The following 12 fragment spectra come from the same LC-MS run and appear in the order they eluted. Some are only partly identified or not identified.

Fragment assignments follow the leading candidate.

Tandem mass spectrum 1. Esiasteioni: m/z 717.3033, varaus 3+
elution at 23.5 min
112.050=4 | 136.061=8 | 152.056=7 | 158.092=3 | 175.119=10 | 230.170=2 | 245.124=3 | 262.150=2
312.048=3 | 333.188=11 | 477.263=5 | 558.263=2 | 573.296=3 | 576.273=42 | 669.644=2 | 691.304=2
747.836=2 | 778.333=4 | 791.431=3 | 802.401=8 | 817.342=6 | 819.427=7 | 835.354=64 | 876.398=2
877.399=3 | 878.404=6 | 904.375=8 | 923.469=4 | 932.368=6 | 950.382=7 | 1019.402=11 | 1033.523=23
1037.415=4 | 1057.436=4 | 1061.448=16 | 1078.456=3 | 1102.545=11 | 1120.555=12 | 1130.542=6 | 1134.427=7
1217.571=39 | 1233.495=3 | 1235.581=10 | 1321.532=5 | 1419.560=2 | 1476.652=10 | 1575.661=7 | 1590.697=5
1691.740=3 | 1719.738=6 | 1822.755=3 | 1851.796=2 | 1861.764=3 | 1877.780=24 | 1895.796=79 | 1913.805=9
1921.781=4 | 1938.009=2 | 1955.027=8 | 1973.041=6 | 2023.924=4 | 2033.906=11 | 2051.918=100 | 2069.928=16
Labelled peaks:
| m/z | ion |
|---|---|
| 175.12 | y1 |
| 262.15 | y2 |
| 333.19 | y3 |
| 576.27 | y6 |
| 691.30 | y7 |
| 778.33 | y8 |
| 835.35 | y9 |
| 950.38 | y10 |
| 477.26 | b2 |
| 819.43 | b5 |
| 1033.52 | b7 |
| 158.09 | y1-NH3 |
| 245.12 | y2-NH3 |
| 558.26 | y6-H2O |
| 817.34 | y9-H2O |
| 932.37 | y10-H2O |
| 1019.40 | y11-H3PO4 |
| 1134.43 | y12-H3PO4 |
| 1233.50 | y13-H3PO4 |
| 1419.56 | y15-H3PO4 |
| 1575.66 | y16-H3PO4 |
| 802.40 | b5-NH3 |
| 1102.55 | b8-H3PO4 |
| 1217.57 | b9-H3PO4 |
| 1476.65 | b12-H3PO4 |
| 1590.70 | b14-H3PO4 |
| 1719.74 | b15-H3PO4 |
| 791.43 | a5 |
Candidates:
1) [TMTpro]-GDRGEVDS[Phospho]N[Deamidated]GSDGGEASR | highly likely, 90%
Calculated monoisotopic mass: 2148.8882 Da
Bond coverage: 11 of 17
Protein: Lysine-specific demethylase 3B (Kdm3b, Q6ZPY7)
Order not fixed by the main ion series: G1-D2, R3-E5, V6-D7, G13-E15

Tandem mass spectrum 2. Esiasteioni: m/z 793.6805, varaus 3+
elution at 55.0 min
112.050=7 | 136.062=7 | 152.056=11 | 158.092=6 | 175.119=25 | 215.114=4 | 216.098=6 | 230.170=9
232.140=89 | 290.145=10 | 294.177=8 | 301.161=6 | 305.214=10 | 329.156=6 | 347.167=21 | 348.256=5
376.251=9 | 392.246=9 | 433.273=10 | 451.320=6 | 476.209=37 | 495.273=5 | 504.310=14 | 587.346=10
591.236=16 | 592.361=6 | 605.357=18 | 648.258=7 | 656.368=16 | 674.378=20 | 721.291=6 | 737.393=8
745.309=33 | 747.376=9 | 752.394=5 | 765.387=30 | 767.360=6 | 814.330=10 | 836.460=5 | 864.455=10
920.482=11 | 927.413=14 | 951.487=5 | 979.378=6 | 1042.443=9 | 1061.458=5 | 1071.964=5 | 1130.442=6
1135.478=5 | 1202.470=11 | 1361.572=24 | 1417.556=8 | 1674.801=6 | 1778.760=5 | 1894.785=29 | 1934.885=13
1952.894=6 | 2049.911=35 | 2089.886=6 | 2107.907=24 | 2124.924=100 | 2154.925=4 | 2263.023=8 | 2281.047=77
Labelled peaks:
| m/z | ion |
|---|---|
| 175.12 | y1 |
| 290.15 | y2 |
| 476.21 | y4 |
| 591.24 | y5 |
| 648.26 | y6 |
| 745.31 | y7 |
| 376.25 | b1 |
| 433.27 | b2 |
| 504.31 | b3 |
| 605.36 | b4 |
| 765.39 | b5 |
| 864.46 | b6 |
| 951.49 | b7 |
| 158.09 | y1-NH3 |
| 814.33 | y8-H3PO4 |
| 927.41 | y9-H3PO4 |
| 1042.44 | y10-H3PO4 |
| 1202.47 | y11-H3PO4 |
| 1417.56 | y13-H3PO4 |
| 587.35 | b4-H2O |
| 747.38 | b5-H2O |
| 348.26 | a1 |
| 737.39 | a5 |
| 836.46 | a6 |
| 305.21 | whole tag |
Candidates:
1) [TMTpro]-AGATC[Carbamidomethyl]VSQC[Carbamidomethyl]DLS[Phospho]PGN[Deamidated]GEDR | highly likely, 90%
Calculated monoisotopic mass: 2377.9840 Da
Bond coverage: 13 of 18
Protein: Cytoplasmic tRNA 2-thiolation protein 1 (Ctu1, Q99J10)
Order not fixed by the main ion series: Q8-S12, G16-E17

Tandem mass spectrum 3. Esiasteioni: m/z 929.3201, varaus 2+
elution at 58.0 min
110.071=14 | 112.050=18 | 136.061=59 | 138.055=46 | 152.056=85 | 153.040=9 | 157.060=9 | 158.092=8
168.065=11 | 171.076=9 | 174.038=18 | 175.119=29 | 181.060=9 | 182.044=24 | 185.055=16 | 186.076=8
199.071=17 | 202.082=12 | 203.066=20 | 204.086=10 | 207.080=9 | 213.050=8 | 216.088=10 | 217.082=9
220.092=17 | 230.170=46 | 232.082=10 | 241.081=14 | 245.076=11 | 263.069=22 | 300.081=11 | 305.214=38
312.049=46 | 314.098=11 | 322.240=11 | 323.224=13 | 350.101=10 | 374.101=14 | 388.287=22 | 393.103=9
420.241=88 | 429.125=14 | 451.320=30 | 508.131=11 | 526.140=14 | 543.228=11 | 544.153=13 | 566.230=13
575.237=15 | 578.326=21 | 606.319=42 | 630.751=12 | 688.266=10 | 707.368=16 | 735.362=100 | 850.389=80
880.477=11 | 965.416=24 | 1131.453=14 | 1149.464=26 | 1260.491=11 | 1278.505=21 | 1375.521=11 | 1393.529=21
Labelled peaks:
| m/z | ion |
|---|---|
| 220.09 | y2 |
| 420.24 | b1 |
| 606.32 | b2 |
| 735.36 | b3 |
| 850.39 | b4 |
| 965.42 | b5 |
| 202.08 | y2-H2O |
| 203.07 | y2-NH3 |
| 350.10 | y3-NH3 |
| 1149.46 | b7-H3PO4 |
| 1278.51 | b8-H3PO4 |
| 1393.53 | b9-H3PO4 |
| 578.33 | a2 |
| 707.37 | a3 |
| 305.21 | whole tag |
Candidates:
1) [TMTpro]-DWEDDS[Phospho]DEDM[Oxidation]SN | almost certain, 99%
Calculated monoisotopic mass: 1856.6256 Da
Bond coverage: 6 of 11
Protein: Prostaglandin E synthase 3 (Ptges3, Q9R0Q7)
Peptide ends: one end was not made by the enzyme
Order not fixed by the main ion series: S6-M10, S11-N12

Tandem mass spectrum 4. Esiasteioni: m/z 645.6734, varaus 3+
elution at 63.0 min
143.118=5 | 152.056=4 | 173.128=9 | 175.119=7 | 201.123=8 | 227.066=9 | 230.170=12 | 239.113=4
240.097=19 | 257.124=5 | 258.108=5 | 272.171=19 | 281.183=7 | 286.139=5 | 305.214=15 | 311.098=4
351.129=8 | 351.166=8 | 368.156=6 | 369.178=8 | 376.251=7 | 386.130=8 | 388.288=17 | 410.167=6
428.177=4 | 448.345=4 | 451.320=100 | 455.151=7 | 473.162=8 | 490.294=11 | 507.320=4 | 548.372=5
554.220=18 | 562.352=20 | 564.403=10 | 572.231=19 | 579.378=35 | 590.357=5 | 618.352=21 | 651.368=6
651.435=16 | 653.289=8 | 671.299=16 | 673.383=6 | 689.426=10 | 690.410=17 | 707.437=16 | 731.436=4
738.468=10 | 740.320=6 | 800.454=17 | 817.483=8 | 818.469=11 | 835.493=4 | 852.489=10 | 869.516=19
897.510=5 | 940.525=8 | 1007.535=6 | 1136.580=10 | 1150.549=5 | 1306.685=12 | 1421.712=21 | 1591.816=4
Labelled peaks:
| m/z | ion |
|---|---|
| 451.32 | y1 |
| 564.40 | y2 |
| 651.44 | y3 |
| 738.47 | y4 |
| 376.25 | b1 |
| 490.29 | b2 |
| 618.35 | b3 |
| 731.44 | b4 |
| 818.47 | b5 |
| 800.45 | b5-H2O |
| 897.51 | b6-H2O |
| 590.36 | a3 |
| 305.21 | whole tag |
Candidates:
1) [TMTpro]-ANQISPS[Phospho]N[Deamidated]SSLK[TMTpro] | highly likely, 90%
Calculated monoisotopic mass: 1934.0007 Da
Bond coverage: 9 of 11
Protein: B-cell CLL/lymphoma 9-like protein (Bcl9l, Q67FY2)
Order not fixed by the main ion series: P6-N8

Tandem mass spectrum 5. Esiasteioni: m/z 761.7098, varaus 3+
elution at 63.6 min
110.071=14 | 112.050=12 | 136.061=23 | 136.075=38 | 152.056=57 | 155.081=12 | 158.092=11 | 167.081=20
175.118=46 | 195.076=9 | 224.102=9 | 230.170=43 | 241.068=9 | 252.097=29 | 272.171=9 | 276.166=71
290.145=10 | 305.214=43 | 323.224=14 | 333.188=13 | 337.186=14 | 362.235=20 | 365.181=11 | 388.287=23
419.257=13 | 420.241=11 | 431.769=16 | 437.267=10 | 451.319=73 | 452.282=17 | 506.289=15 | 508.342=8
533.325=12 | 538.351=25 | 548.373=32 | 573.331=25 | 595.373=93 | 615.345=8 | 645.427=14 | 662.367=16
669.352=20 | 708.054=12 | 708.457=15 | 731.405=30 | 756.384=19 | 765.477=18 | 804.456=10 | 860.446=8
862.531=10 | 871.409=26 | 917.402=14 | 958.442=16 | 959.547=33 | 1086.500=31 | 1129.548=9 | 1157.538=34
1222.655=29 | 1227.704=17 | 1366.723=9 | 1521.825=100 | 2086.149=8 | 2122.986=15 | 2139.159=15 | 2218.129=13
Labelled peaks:
| m/z | ion |
|---|---|
| 451.32 | y1 |
| 538.35 | y2 |
| 595.37 | y3 |
| 708.46 | y4 |
| 765.48 | y5 |
| 862.53 | y6 |
| 431.77 | y6^2 |
| 419.26 | b1 |
| 506.29 | b2 |
| 669.35 | b3 |
| 756.38 | b4 |
| 871.41 | b5 |
| 1227.70 | y10-H2O |
| 136.08 | imm Y |
| 305.21 | whole tag |
Candidates:
1) [TMTpro]-NSYSN[Deamidated]S[Phospho]QAPSPGLGSK[TMTpro] | highly likely, 90%
Calculated monoisotopic mass: 2282.1077 Da
Bond coverage: 11 of 15
Protein: AF4/FMR2 family member 4 (Aff4, Q9ESC8)
Order not fixed by the main ion series: S6-S10

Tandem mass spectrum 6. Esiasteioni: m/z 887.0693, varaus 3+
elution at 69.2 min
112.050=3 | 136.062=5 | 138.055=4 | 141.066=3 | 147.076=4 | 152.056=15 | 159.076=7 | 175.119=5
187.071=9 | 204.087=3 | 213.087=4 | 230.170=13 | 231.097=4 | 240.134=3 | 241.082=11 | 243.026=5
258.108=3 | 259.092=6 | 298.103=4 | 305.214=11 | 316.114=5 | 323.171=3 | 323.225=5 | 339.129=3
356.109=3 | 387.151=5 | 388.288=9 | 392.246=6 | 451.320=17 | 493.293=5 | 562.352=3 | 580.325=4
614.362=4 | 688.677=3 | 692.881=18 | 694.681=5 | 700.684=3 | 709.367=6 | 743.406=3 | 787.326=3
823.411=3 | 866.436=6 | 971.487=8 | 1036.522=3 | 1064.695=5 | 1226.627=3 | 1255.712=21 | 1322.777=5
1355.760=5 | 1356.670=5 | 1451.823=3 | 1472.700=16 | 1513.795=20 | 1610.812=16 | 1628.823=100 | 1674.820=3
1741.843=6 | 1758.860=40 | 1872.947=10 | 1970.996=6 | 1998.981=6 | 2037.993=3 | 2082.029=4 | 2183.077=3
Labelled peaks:
| m/z | ion |
|---|---|
| 147.08 | y2 |
| 392.25 | b1 |
| 493.29 | b2 |
| 580.33 | b3 |
| 709.37 | b4 |
| 823.41 | b5 |
| 1255.71 | b6 |
| 692.88 | b7^2 |
| 1513.80 | b8 |
| 1628.82 | b9 |
| 1872.95 | b11 |
| 1610.81 | b9-H2O |
| 1741.84 | b10-H2O |
| 971.49 | b12-H3PO4^2 |
| 1998.98 | b13-H3PO4 |
| 141.07 | internal GT-H2O |
| 159.08 | internal GT |
| 187.07 | internal AD |
| 213.09 | internal TE-H2O |
| 231.10 | internal TE |
| 241.08 | internal EE-H2O |
| 258.11 | internal ADA |
| 259.09 | internal EE |
| 298.10 | internal EAD-H2O |
| 316.11 | internal EAD |
| 387.15 | internal EADA |
| 562.35 | internal K[TMTpro]E |
| 305.21 | whole tag |
Candidates:
1) [TMTpro]-STSENK[TMTpro]EEDMLS[Phospho]GTEADAG | highly likely, 95%
Calculated monoisotopic mass: 2658.1865 Da
Bond coverage: 11 of 18
Protein: Leucine-rich repeat-containing protein 47 (Lrrc47, Q505F5)
Peptide ends: one end was not made by the enzyme
Order not fixed by the main ion series: M10-L11, S12-D17, A18-G19

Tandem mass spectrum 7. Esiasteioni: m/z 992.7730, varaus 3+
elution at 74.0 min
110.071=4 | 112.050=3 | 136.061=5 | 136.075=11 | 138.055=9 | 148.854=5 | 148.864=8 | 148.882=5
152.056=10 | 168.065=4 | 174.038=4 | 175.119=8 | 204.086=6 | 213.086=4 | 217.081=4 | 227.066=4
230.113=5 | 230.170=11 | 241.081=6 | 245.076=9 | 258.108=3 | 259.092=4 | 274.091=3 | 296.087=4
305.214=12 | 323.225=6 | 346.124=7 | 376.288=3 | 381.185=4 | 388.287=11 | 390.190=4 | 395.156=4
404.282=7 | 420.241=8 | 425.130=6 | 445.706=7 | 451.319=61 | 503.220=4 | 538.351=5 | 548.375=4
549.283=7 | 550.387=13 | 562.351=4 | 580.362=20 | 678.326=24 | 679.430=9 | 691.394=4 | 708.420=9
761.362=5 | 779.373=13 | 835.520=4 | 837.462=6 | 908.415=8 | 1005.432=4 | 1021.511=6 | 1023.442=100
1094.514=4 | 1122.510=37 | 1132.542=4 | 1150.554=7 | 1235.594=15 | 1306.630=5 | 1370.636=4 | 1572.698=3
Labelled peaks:
| m/z | ion |
|---|---|
| 451.32 | y1 |
| 580.36 | y2 |
| 708.42 | y3 |
| 837.46 | y4 |
| 420.24 | b1 |
| 549.28 | b2 |
| 678.33 | b3 |
| 779.37 | b4 |
| 908.42 | b5 |
| 1023.44 | b6 |
| 1122.51 | b7 |
| 1235.59 | b8 |
| 1306.63 | b9 |
| 562.35 | y2-H2O |
| 691.39 | y3-NH3 |
| 1021.51 | y6-H3PO4 |
| 1150.55 | y7-H3PO4 |
| 1370.64 | y9-H3PO4 |
| 761.36 | b4-H2O |
| 1005.43 | b6-H2O |
| 1094.51 | a7 |
| 217.08 | internal ED-CO |
| 227.07 | internal ED-H2O |
| 230.11 | internal EQ-CO |
| 241.08 | internal EE-H2O |
| 245.08 | internal ED |
| 258.11 | internal EQ |
| 259.09 | internal EE |
| 346.12 | internal TED |
| 136.08 | imm Y |
| 305.21 | whole tag |
Candidates:
1) [TMTpro]-DEETEDVLASNGYES[Phospho]DEQEK[TMTpro] isolated at M+1 | about even, 55%
2) [TMTpro]-DEETEDVLASN[Deamidated]GY[Phospho]ESDEQEK[TMTpro] | less likely, 35%
Protein: Syndetin (Vps50, Q8CI71)

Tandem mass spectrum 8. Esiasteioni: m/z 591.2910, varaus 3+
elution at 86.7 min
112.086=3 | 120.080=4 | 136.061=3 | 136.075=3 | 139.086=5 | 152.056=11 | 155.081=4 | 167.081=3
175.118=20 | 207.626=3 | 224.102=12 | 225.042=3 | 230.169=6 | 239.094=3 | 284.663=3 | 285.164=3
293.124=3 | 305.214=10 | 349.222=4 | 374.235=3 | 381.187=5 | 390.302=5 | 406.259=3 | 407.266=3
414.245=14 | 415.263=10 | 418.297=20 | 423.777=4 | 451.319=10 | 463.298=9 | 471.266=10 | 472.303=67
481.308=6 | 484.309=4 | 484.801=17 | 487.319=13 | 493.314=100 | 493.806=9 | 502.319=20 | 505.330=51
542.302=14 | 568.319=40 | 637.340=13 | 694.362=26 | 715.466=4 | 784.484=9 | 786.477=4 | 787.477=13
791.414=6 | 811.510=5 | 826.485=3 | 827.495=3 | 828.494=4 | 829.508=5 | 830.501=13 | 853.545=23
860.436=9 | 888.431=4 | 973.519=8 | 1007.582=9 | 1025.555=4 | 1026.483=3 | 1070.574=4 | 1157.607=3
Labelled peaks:
| m/z | ion |
|---|---|
| 175.12 | y1 |
| 414.25 | y4 |
| 207.63 | y4^2 |
| 471.27 | y5 |
| 568.32 | y6 |
| 284.66 | y6^2 |
| 418.30 | b1 |
| 505.33 | b2 |
| 715.47 | b4 |
| 637.34 | y7-H3PO4 |
| 694.36 | y8-H3PO4 |
| 791.41 | y9-H3PO4 |
| 487.32 | b2-H2O |
| 784.48 | b5-H3PO4 |
| 390.30 | a1 |
| 112.09 | imm R-NH3 |
| 305.21 | whole tag |
| 285.16 | y6^2 13C |
Candidates:
1) [TMTpro]-LSPLS[Phospho]PGS[Phospho]PGPAAR isolated at M+1 | more likely than not, 70%

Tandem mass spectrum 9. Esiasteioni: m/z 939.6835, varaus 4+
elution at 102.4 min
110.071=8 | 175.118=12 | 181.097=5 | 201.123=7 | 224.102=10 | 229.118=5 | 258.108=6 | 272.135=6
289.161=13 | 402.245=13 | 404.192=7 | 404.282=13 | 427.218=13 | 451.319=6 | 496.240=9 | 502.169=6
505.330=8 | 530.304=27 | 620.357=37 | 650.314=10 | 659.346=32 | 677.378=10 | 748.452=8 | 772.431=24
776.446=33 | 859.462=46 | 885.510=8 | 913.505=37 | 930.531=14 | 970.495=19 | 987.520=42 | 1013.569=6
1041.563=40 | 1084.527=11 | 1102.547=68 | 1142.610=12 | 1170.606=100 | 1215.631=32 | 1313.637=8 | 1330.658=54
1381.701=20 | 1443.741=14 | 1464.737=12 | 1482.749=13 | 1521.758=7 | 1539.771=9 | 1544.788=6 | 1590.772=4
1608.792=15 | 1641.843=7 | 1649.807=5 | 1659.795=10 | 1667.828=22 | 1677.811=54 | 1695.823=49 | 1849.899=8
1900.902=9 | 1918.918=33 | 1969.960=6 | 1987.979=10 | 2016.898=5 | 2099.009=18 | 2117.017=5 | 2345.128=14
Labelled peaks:
| m/z | ion |
|---|---|
| 175.12 | y1 |
| 289.16 | y2 |
| 402.25 | y3 |
| 530.30 | y4 |
| 659.35 | y5 |
| 772.43 | y6 |
| 859.46 | y7 |
| 987.52 | y8 |
| 1102.55 | y9 |
| 1215.63 | y10 |
| 1330.66 | y11 |
| 1443.74 | y12 |
| 1544.79 | y13 |
| 1641.84 | y14 |
| 404.28 | b1 |
| 505.33 | b2 |
| 620.36 | b3 |
| 677.38 | b4 |
| 776.45 | b5 |
| 913.51 | b6 |
| 1041.56 | b7 |
| 1170.61 | b8 |
| 1381.70 | b10 |
| 272.14 | y2-NH3 |
| 970.50 | y8-NH3 |
| 1084.53 | y9-H2O |
| 1313.64 | y11-NH3 |
| 1464.74 | b11-H3PO4 |
| 1521.76 | b12-H3PO4 |
| 2016.90 | b17-H3PO4 |
| 748.45 | a5 |
| 885.51 | a6 |
| 1013.57 | a7 |
| 1142.61 | a8 |
| 201.12 | internal SI |
| 229.12 | internal LD |
| 258.11 | internal QE |
| 427.22 | internal PTLD |
| 110.07 | imm H |
Candidates:
1) [TMTpro]-VTN[Deamidated]GVHQEPNT[Phospho]GS[Phospho]SPGSPTLDIDQSIEQLNR | highly likely, 90%
Calculated monoisotopic mass: 3754.7049 Da
Bond coverage: 23 of 30
Protein: Tensin-3 (Tns3, Q5SSZ5)
Order not fixed by the main ion series: P9-N10, T11-S17

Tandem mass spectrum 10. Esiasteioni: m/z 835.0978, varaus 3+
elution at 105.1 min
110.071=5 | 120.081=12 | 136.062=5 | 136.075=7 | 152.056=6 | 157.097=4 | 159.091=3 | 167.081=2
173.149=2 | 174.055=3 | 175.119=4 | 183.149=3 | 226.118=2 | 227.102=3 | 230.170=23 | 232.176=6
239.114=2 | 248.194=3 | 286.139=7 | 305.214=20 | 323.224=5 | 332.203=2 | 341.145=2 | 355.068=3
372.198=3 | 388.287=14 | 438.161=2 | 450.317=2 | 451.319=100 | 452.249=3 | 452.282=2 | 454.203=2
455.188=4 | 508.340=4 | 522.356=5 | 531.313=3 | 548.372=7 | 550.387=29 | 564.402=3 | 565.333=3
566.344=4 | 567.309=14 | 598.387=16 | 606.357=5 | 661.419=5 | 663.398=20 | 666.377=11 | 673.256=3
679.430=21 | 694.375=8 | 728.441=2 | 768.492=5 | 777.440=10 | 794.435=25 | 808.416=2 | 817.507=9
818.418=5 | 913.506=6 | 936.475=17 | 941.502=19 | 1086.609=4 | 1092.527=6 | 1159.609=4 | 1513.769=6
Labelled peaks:
| m/z | ion |
|---|---|
| 451.32 | y1 |
| 598.39 | y2 |
| 768.49 | y4 |
| 1086.61 | y8 |
| 452.25 | b1 |
| 565.33 | b2 |
| 694.38 | b3 |
| 808.42 | b4 |
| 936.48 | b5 |
| 1092.53 | b7-H3PO4 |
| 666.38 | a3 |
| 120.08 | imm F |
| 305.21 | whole tag |
Candidates:
1) [TMTpro]-M[Oxidation]LENQSS[Phospho]LLSGSSGIFK[TMTpro] isolated at M+1 | about even, 50%
2) [TMTpro]-M[Oxidation]LENQS[Phospho]SLLSGSSGIFK[TMTpro] isolated at M+1 | about even, 40%
Protein: Monocarboxylate transporter 10 (Slc16a10, Q3U9N9)

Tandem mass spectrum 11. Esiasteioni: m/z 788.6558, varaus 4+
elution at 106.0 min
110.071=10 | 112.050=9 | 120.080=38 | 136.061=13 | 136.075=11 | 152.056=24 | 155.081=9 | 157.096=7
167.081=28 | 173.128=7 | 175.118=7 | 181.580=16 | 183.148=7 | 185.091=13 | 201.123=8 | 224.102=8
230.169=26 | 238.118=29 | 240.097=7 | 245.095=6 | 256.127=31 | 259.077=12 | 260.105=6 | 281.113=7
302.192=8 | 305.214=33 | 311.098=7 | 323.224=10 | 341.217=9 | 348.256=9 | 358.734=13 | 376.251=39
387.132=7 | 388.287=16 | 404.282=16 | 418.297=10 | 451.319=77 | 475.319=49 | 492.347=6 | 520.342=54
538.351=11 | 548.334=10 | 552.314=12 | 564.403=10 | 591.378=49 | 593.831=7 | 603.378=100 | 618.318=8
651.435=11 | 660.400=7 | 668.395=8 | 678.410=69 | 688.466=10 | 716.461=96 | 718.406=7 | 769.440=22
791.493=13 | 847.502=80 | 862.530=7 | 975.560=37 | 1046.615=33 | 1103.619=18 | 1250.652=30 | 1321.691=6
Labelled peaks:
| m/z | ion |
|---|---|
| 451.32 | y1 |
| 618.32 | y2 |
| 376.25 | b1 |
| 475.32 | b2 |
| 603.38 | b3 |
| 716.46 | b4 |
| 847.50 | b5 |
| 975.56 | b6 |
| 1103.62 | b7 |
| 1250.65 | b8 |
| 1321.69 | b9 |
| 520.34 | y2-H3PO4 |
| 591.38 | y3-H3PO4 |
| 678.41 | y4-H3PO4 |
| 791.49 | y5-H3PO4 |
| 862.53 | y6-H3PO4 |
| 1046.62 | y8-H3PO4 |
| 348.26 | a1 |
| 688.47 | a4 |
| 157.10 | internal PS-CO |
| 167.08 | internal PS-H2O |
| 173.13 | internal SI-CO |
| 185.09 | internal PS |
| 201.12 | internal SI |
| 238.12 | internal PSA-H2O |
| 256.13 | internal PSA |
| 260.11 | internal MQ |
| 341.22 | internal VQL |
| 305.21 | whole tag |
Candidates:
1) [TMTpro]-AVQLMQQM[Oxidation]ANSNGSILPSALSAS[Phospho]K[TMTpro] isolated at M+1 | highly likely, 90%
Calculated monoisotopic mass: 3149.6111 Da
Bond coverage: 11 of 23
Protein: BAR/IMD domain-containing adapter protein 2 (Baiap2, Q8BKX1)
Order not fixed by the main ion series: N10-A22

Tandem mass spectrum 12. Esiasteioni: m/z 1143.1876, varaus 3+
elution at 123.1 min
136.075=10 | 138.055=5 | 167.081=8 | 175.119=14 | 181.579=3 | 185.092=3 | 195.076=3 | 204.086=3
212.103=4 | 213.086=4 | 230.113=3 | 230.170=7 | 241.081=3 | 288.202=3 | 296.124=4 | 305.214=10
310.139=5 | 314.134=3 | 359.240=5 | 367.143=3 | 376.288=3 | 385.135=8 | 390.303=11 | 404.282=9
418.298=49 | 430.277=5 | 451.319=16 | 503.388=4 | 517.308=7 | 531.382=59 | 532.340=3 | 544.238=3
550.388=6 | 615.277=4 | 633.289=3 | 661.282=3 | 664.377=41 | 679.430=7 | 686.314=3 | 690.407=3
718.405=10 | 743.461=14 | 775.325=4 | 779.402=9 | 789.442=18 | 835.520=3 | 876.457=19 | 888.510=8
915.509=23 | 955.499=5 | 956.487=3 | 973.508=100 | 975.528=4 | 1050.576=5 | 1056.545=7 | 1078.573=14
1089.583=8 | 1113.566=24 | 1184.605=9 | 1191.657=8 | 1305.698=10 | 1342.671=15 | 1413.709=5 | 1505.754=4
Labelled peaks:
| m/z | ion |
|---|---|
| 175.12 | y1 |
| 288.20 | y2 |
| 359.24 | y3 |
| 430.28 | y4 |
| 517.31 | y5 |
| 664.38 | y6 |
| 779.40 | y7 |
| 876.46 | y8 |
| 973.51 | y9 |
| 418.30 | b1 |
| 531.38 | b2 |
| 743.46 | b4 |
| 915.51 | b6 |
| 955.50 | y9-H2O |
| 956.49 | y9-NH3 |
| 1056.55 | y10-H2O |
| 1113.57 | y11-H2O |
| 1184.61 | y12-H2O |
| 1342.67 | y14-H2O |
| 1413.71 | y15-H2O |
| 390.30 | a1 |
| 503.39 | a2 |
| 167.08 | internal PS-H2O |
| 185.09 | internal PS |
| 212.10 | internal AGT-H2O |
| 213.09 | internal PN[Deamidated] |
| 230.11 | internal AGT |
| 296.12 | internal PSE-H2O |
| 310.14 | internal PPD |
| 314.13 | internal PSE |
| 385.14 | internal PN[Deamidated]GD |
| 544.24 | internal PPDFS |
| 615.28 | internal PPDFSA |
| 136.08 | imm Y |
| 305.21 | whole tag |
Candidates:
1) [TMTpro]-LLPN[Deamidated]GDY[Phospho]LNMS[Phospho]PSEAGTAGTPPDFSAALR | more likely than not, 80%
2) [TMTpro]-LLPNGDY[Phospho]LNMSPSEAGTAGT[Phospho]PPDFSAALR isolated at M+1 | less likely, 5%
Protein: Insulin receptor substrate 2 (Irs2, P81122)

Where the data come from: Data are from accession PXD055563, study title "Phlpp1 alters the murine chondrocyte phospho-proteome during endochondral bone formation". Biological source: Mus musculus. Sample details: material: chondrocytes; extract: phosphopeptide enriched (Fe-NTA); fraction: 07. Enzyme: trypsin. Instrument used: Orbitrap Fusion Lumos.